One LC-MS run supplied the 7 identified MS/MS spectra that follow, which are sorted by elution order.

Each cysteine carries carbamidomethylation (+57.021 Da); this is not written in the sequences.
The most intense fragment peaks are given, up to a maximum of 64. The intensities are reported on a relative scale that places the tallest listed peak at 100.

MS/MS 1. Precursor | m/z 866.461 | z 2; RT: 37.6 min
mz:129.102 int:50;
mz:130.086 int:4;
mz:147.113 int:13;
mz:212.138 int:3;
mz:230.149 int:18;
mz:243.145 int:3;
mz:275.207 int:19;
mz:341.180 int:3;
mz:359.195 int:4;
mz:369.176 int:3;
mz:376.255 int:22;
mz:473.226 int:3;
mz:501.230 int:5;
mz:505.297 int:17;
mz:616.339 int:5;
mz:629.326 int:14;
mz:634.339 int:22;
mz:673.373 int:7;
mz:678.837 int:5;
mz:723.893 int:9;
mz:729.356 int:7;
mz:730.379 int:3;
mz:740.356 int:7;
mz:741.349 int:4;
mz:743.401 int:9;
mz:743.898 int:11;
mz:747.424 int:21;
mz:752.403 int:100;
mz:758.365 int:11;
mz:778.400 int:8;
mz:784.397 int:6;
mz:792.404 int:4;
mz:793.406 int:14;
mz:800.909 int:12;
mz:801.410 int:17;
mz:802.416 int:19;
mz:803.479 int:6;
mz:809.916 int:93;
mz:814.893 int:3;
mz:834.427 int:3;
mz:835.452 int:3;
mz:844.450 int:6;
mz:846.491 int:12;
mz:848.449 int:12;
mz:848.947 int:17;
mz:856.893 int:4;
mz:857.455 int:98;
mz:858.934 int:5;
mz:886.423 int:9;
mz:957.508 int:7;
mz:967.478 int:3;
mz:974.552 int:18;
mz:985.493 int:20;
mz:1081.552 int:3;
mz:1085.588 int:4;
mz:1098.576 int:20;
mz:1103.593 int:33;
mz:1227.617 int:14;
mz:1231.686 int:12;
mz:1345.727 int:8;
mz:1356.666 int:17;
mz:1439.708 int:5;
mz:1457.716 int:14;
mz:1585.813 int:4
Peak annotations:
y1 +K	147.11
y2 +K	275.21
y3 +T	376.26
y4 +E	505.30
y5 +E	634.34
y6 +I	747.42
y7 +V	846.49
y8 +Q	974.55
y9 +E	1103.59
y10 +K	1231.69
y11 +N	1345.73
y11^2	673.37
y12^2 +T	723.89
y13^2 +G	752.40
y14^2 +N(+0.98)	809.92
b5	501.23
b6 +K	629.33
b7 +E	758.37
b8 +Q	886.42
b9 +V	985.49
b10 +I	1098.58
b11 +E	1227.62
b12 +E	1356.67
b12^2	678.84
b13 +T	1457.72
b13^2	729.36
b14 +K	1585.81
b14^2	793.41
y1-18	129.10
y1-17	130.09
y9-18	1085.59
y13-18^2	743.40
y14-18^2	800.91
y14-17^2	801.41
b4-18	369.18
b7-18	740.36
b9-18	967.48
b10-17	1081.55
b13-18	1439.71
b14-18^2	784.40
precursor-18^2	857.46
internal-TK-18	212.14
internal-TK	230.15
internal-NK	243.15
internal-IEET	473.23
y13-18^2 isotope	743.90
Candidate: LN(+0.98)GTNKEQVIEETKK
Estimated confidence: high
Elemental formula: C73H126N20O28; Monoisotopic mass: 1730.9050 Da; Observed mass: 1730.907 Da; Stretches of unproven order: none

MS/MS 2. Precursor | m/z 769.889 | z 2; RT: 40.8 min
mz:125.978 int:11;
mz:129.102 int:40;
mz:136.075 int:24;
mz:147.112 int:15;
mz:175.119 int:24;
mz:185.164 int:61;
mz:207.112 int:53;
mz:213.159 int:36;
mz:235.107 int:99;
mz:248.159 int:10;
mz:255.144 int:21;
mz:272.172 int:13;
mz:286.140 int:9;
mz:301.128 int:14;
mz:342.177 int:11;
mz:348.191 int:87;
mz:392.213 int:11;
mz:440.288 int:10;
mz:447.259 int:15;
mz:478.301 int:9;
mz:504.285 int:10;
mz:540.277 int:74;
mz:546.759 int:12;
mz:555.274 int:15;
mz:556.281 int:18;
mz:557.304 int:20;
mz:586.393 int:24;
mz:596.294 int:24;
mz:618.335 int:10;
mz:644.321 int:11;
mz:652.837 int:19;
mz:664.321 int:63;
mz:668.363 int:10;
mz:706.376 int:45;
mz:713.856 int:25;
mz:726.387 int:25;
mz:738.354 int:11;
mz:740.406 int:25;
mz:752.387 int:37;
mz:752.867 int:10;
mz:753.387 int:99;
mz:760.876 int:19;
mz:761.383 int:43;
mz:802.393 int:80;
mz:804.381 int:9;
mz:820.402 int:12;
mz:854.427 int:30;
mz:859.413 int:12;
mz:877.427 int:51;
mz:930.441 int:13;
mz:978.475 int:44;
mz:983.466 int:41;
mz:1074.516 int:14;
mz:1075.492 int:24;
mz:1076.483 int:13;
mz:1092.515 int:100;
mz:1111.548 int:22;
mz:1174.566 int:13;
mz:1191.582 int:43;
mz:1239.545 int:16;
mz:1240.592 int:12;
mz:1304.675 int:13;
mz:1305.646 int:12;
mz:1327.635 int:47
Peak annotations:
y1 +R	175.12
y5	504.29
y6 +N	618.34
y7 +W(+15.99)	820.40
y8 +G	877.43
y9 +T	978.48
y10^2 +N	546.76
y11 +V	1191.58
y11^2	596.29
y12 +L	1304.68
y12^2	652.84
b2 +AY	235.11
b3 +L	348.19
b4 +V	447.26
b10	1092.52
y7-18	802.39
y8-18	859.41
y11-17	1174.57
y12-17^2	644.32
b10-17	1075.49
a2	207.11
precursor-18^2	760.88
precursor-17^2	761.38
internal-LV-28	185.16
internal-LV	213.16
Imm-Y	136.08
Candidate: AYLVNTGW(+15.99)NGSGKR
Estimated confidence: fairly high
Elemental formula: C67H103N21O21; Monoisotopic mass: 1537.7637 Da; Observed mass: 1537.763 Da; Stretches of unproven order: A1-Y2, S11-K13

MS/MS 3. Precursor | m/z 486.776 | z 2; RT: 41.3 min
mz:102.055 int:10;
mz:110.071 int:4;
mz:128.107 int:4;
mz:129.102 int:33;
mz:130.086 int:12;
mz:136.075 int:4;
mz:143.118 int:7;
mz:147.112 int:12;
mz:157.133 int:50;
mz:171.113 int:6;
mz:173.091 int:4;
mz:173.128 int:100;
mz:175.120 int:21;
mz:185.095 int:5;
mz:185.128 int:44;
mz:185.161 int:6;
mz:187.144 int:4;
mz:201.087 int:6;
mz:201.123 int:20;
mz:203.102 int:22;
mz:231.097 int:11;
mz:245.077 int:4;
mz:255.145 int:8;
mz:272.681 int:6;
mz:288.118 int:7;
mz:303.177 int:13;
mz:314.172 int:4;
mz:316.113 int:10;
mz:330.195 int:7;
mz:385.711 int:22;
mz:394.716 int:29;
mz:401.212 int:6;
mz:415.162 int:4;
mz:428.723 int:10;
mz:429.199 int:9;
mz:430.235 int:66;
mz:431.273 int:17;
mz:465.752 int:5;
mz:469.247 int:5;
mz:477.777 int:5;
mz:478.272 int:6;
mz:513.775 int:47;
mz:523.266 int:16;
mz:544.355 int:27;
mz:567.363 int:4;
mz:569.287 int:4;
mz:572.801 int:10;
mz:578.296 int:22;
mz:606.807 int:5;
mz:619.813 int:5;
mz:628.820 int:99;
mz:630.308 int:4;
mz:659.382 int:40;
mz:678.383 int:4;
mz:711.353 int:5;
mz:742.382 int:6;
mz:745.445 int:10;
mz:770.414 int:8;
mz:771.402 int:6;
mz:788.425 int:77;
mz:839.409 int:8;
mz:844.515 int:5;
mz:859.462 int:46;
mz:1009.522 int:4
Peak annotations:
y1 +R	175.12
y2 +Q	303.18
y3 +K	431.27
y4 +L	544.36
y4^2	272.68
y5 +D	659.38
y5^2	330.20
y6 +E	788.43
y6^2	394.72
y7 +A	859.46
y7^2	430.24
b2 +LA	185.13
b3 +E	314.17
b4 +D	429.20
y6-18	770.41
y6-17	771.40
y6-18^2	385.71
a2	157.13
internal-AE-28	173.09
internal-AE	201.09
internal-ED	245.08
internal-AED	316.11
Imm-E	102.06
Candidate: LAEDLKQR
Estimated confidence: high
Elemental formula: C41H73N13O14; Monoisotopic mass: 971.5400 Da; Observed mass: 971.537 Da; Stretches of unproven order: none

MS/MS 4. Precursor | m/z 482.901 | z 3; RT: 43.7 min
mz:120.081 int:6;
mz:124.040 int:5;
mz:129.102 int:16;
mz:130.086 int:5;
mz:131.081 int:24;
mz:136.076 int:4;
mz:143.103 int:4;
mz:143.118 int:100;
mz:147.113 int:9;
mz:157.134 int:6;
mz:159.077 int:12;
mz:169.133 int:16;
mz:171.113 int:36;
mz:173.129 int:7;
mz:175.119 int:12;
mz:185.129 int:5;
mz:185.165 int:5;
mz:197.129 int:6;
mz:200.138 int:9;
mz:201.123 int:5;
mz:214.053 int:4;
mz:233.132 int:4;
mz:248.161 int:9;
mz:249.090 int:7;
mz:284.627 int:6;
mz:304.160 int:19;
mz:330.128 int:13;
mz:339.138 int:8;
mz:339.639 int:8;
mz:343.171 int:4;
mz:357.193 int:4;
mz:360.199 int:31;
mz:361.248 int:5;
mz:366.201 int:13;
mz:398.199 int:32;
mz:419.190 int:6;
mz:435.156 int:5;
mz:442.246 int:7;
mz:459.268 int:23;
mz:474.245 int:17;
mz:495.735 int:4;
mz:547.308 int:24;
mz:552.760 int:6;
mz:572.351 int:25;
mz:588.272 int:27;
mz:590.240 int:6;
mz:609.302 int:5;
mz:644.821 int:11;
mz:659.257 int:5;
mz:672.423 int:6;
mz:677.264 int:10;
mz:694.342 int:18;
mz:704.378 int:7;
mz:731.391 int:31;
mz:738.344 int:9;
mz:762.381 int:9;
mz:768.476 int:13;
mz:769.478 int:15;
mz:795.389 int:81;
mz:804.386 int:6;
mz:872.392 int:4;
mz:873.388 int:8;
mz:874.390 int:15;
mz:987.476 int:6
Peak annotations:
y1 +R	175.12
y2 +E	304.16
y3 +N(+0.98)	419.19
y6 +EQK	804.39
y7^2 +W	495.74
y8^2 +N	552.76
y9^2 +A	588.27
y10^2 +I	644.82
b2 +SA	159.08
a2	131.08
Candidate: SAIANWEQKN(+0.98)ER
Estimated confidence: fairly high
Elemental formula: C61H95N19O22; Monoisotopic mass: 1445.6899 Da; Observed mass: 1445.681 Da; Stretches of unproven order: S1-A2, E7-K9

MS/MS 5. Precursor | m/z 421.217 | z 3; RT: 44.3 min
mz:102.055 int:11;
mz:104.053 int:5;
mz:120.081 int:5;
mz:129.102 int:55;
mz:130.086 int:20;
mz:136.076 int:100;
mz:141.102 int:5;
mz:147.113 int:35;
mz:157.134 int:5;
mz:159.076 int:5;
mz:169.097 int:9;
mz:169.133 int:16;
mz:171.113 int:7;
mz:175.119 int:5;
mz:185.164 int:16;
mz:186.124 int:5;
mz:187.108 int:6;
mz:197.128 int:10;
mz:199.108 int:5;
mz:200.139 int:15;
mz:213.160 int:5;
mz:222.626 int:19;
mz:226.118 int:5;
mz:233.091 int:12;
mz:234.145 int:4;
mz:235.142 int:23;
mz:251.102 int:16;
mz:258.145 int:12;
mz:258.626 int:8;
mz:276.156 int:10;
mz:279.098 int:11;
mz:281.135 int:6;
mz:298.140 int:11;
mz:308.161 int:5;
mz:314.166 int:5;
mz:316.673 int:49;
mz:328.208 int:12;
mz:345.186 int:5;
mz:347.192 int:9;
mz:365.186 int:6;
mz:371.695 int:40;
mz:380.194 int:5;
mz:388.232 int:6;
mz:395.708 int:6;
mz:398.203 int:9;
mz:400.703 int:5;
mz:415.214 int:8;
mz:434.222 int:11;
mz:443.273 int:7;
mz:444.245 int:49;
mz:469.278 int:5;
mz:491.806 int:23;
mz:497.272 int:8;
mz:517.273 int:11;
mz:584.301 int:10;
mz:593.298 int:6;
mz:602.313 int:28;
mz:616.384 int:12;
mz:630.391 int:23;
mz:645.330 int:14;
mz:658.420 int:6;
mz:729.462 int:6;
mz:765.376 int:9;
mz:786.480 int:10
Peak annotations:
y1 +K	147.11
y2 +E	276.16
y3 +A	347.19
y4 +P	444.25
y4^2	222.63
y6 +GT	602.31
y7 +Y	765.38
b4	398.20
b5 +V	497.27
y1-18	129.10
y1-17	130.09
y2-18	258.15
y6-18	584.30
b4-18	380.19
b8-18^2	400.70
a5	469.28
precursor-18^3	415.21
internal-PAE	298.14
Imm-E	102.06
Imm-Y	136.08
Candidate: PGKDVYGTPAEK
Estimated confidence: high
Elemental formula: C56H88N14O19; Monoisotopic mass: 1260.6350 Da; Observed mass: 1260.629 Da; Stretches of unproven order: P1-D4, G7-T8

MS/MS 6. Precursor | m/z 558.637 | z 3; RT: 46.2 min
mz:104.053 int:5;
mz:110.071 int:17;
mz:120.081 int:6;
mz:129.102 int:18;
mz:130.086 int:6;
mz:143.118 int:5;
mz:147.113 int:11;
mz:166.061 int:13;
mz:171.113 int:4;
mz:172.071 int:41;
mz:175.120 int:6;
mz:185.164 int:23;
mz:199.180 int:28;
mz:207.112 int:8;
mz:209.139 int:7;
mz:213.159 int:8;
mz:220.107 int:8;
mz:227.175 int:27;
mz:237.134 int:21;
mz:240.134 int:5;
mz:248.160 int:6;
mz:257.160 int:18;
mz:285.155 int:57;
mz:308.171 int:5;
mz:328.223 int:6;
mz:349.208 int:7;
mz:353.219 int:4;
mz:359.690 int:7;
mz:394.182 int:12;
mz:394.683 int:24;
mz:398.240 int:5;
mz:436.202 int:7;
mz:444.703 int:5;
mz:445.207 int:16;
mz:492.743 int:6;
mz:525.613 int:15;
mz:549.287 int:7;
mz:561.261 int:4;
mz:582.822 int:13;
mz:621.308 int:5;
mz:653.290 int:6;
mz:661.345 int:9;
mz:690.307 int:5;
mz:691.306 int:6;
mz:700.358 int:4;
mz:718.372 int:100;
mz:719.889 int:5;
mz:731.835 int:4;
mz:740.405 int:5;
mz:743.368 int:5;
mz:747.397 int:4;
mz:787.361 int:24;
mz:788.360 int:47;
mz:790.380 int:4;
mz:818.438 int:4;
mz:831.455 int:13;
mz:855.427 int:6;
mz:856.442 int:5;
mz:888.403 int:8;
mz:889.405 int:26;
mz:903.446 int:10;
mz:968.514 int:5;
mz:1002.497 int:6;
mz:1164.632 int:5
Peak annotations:
y1 +K	147.11
y2 +T	248.16
y7	740.41
y8 +D	855.43
y9 +L	968.51
y11 +PV	1164.63
y11^2	582.82
y15^3	525.61
b2 +VH	237.13
b3 +A	308.17
y1-18	129.10
y1-17	130.09
a2	209.14
Imm-H	110.07
Candidate: VHATTPVLDHVNAATK
Estimated confidence: fairly high
Elemental formula: C73H120N22O23; Monoisotopic mass: 1672.8897 Da; Observed mass: 1672.889 Da; Stretches of unproven order: P6-V7, H10-A14

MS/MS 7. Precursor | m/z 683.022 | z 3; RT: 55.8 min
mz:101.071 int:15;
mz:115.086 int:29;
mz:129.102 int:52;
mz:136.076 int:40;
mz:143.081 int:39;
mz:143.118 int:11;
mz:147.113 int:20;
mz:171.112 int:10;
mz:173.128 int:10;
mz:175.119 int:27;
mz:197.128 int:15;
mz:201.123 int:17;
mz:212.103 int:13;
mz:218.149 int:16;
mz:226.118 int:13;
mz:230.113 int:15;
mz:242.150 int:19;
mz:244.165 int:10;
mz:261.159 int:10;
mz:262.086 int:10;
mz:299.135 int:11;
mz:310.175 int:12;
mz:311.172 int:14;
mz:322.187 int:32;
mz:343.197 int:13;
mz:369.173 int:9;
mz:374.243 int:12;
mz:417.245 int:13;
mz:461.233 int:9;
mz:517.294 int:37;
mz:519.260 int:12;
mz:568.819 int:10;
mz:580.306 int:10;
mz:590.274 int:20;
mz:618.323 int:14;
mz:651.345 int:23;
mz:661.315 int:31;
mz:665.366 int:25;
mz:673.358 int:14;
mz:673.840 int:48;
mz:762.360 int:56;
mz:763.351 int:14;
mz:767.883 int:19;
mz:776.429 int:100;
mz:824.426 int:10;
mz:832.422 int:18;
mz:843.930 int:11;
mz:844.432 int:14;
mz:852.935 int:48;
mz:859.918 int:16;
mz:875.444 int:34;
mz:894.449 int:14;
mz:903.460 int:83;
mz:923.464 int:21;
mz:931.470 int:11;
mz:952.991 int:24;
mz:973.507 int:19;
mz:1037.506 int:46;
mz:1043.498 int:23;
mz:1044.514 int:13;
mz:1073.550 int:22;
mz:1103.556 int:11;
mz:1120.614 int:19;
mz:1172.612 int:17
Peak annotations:
y1 +K	147.11
y2 +A	218.15
y4 +NE	461.23
y5 +E	590.27
y6 +A	661.32
y7 +T	762.36
y8 +L	875.44
y10 +EV	1103.56
y12^2 +DK	673.84
y14^2 +ST	767.88
y15^2 +L	824.43
y16^2 +G	852.94
y17^2 +T	903.46
y18^2 +V	952.99
b2 +AA	143.08
b3 +V	242.15
b4 +T	343.20
b11	1073.55
b12 +V	1172.61
y1-18	129.10
y2-17	201.12
y16-18^2	843.93
y17-18^2	894.45
a2	115.09
internal-AV-28	143.12
internal-AV	171.11
y16-18^2 isotope	844.43
Candidate: AAVTGLSTDKEVLTAENEAK
Estimated confidence: high
Elemental formula: C86H147N23O34; Monoisotopic mass: 2046.0481 Da; Observed mass: 2046.044 Da; Stretches of unproven order: S7-T8, D9-K10, N17-E18

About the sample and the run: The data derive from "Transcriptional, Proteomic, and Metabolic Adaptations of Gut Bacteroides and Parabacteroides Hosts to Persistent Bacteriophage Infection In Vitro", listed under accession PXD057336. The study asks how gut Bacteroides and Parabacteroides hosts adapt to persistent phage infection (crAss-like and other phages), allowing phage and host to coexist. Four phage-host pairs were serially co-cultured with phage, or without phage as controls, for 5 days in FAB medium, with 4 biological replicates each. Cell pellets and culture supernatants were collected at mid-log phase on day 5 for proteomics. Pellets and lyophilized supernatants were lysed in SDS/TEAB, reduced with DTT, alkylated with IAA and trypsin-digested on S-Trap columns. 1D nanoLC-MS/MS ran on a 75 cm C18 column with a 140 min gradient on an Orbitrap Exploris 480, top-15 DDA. The proteins were cleaved with trypsin. These are HCD spectra acquired on Orbitrap Exploris 480.